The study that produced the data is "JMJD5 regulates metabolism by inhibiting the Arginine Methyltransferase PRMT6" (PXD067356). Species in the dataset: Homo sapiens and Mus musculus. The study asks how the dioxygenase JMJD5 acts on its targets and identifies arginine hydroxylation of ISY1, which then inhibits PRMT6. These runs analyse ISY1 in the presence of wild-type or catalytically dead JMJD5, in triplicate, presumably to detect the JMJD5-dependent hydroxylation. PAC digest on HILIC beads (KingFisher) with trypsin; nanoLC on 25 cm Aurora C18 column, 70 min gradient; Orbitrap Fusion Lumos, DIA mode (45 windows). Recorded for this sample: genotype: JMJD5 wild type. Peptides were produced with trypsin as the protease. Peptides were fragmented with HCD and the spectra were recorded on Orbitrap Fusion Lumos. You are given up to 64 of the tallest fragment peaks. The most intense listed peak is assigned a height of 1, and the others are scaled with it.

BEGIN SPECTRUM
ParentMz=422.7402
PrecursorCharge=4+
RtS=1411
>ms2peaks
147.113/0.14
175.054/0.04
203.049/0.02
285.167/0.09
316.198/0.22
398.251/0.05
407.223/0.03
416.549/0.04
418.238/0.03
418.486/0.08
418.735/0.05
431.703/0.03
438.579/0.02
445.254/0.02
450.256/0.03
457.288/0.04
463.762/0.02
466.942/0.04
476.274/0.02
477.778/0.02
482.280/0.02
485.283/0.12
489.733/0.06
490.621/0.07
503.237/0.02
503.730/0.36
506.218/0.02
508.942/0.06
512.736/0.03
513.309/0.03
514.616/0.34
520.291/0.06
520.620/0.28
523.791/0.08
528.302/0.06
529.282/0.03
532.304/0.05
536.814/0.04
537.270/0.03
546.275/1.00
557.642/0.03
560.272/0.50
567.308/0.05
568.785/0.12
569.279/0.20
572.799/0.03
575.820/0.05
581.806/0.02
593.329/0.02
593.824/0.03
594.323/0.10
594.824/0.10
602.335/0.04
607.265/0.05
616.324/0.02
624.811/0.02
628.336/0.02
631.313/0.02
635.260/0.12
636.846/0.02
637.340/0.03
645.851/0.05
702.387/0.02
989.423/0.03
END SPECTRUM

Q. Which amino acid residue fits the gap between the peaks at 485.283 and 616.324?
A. Taking the difference yields 131.041, in agreement with methionine (M), residue mass 131.040.

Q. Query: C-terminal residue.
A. Lysine, K.

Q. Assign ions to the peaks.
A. 147.113 is y1, 702.387 is y7, 536.814 is y10²⁺, 602.335 is y11²⁺, 645.851 is y12²⁺, 285.167 is b2, 398.251 is b3, 485.283 is b4, 616.324 is b5, 438.579 is b12³⁺, 476.274 is b13³⁺, 514.616 is b14³⁺, 628.336 is y6-NH3, 477.778 is y9-NH3²⁺, 528.302 is y10-NH3²⁺, 593.329 is y11-H2O²⁺, 593.824 is y11-NH3²⁺, 636.846 is y12-H2O²⁺, 637.340 is y12-NH3²⁺, 407.223 is b7-NH3²⁺, 457.288 is a4, 418.238 is parent-H2O⁴⁺, 418.486 is parent-NH3⁴⁺, 418.735 is parent-NH3⁴⁺ iso1

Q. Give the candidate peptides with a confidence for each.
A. RQLSMTLRGGRGIDK, probability 99%

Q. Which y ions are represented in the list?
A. y1, y7, y10, y11 and y12.

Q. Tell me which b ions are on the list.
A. b2, b3, b4, b5, b12, b13 and b14.